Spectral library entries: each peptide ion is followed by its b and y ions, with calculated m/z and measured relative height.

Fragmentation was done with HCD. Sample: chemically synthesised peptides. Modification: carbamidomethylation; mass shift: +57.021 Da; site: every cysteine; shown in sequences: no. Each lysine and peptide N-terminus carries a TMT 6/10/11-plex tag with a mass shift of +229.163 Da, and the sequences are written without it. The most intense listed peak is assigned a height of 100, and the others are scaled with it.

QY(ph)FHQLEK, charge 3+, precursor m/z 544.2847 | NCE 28
120.081 (2) imm F
358.229 (2) b1
373.734 (8) y4^2
376.276 (23) y1
442.264 (9) y5^2
443.197 (53) b4^2
505.318 (47) y2
507.226 (100) b5^2
563.768 (37) b6^2
601.258 (3) b2
618.402 (62) y3
628.289 (15) b7^2
637.313 (4) y7^2
746.461 (24) y4
748.327 (8) b3
885.386 (18) b4

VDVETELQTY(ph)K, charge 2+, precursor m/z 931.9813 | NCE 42
329.239 (24) b1
376.276 (27) y1
444.266 (100) b2
543.334 (17) b3
619.305 (11) y2
672.377 (25) b4
720.353 (13) y3
773.424 (11) b5
902.467 (21) b6
961.496 (4) y5
1015.551 (8) b7
1143.609 (3) b8
1191.586 (1) y7

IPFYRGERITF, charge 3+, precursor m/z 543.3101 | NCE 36
166.086 (29) y1
267.134 (20) y2
343.254 (100) b1
440.307 (6) b2
453.774 (14) b5^2
482.284 (6) b6^2
521.277 (3) y8^2
536.319 (11) y4
546.806 (23) b7^2
587.375 (69) b3
624.856 (3) b8^2
643.338 (77) y10^2
665.362 (6) y5
722.383 (51) y6
750.439 (9) b4

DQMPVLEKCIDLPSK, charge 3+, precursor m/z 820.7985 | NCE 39
280.684 (1) y3^2
345.197 (77) b1
376.276 (45) y1
463.308 (12) y2
473.256 (86) b2
560.361 (100) y3
604.296 (56) b3
673.445 (62) y4
700.405 (11) b8^2
701.349 (11) b4
709.926 (11) y8^2
774.447 (5) y9^2
780.420 (11) b9^2
788.472 (23) y5
800.417 (19) b5
830.989 (5) y10^2
836.962 (4) b10^2
894.475 (44) b11^2
901.556 (6) y6
913.501 (10) b6
929.050 (13) y12^2
951.017 (4) b12^2
994.570 (3) y13^2
1042.544 (9) b7
1058.599 (2) y14^2
1061.586 (8) y7

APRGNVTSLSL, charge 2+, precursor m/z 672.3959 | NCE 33
132.102 (6) y1
219.134 (37) y2
301.207 (31) b1
332.218 (5) y3
363.216 (5) b5^2
412.751 (5) b6^2
463.274 (12) b7^2
506.790 (49) b8^2
520.298 (2) y5
563.333 (83) b9^2
606.849 (100) b10^2
619.366 (3) y6
824.494 (5) b6
925.542 (6) b7
1012.574 (10) b8
1043.584 (23) y10
1125.658 (8) b9

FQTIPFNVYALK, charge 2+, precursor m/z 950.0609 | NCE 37
376.276 (44) y1
377.239 (29) b1
489.360 (30) y2
505.297 (44) b2
560.397 (31) y3
606.345 (100) b3
719.429 (76) b4
723.460 (30) y4
816.482 (2) b5
822.529 (9) y5
936.572 (9) y6
963.550 (5) b6
1077.593 (10) b7
1083.640 (4) y7
1176.661 (8) b8
1180.693 (64) y8
1293.777 (5) y9
1339.725 (4) b9
1394.824 (4) y10
1410.762 (4) b10
1522.883 (3) y11
1523.846 (3) b11

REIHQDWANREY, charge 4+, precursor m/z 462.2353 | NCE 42
182.081 (8) y1
193.639 (11) b1^2
255.824 (9) b4^3
258.161 (33) b2^2
298.510 (5) b5^3
314.703 (16) b3^2
336.852 (8) b6^3
383.232 (79) b4^2
386.271 (12) b1
447.261 (28) b5^2
467.225 (11) y3
477.209 (4) y7^2
504.775 (100) b6^2
515.314 (19) b2
581.268 (59) y4
597.815 (2) b7^2
628.398 (20) b3
652.305 (84) y5
765.457 (14) b4
838.384 (21) y6
953.411 (5) y7
1008.542 (3) b6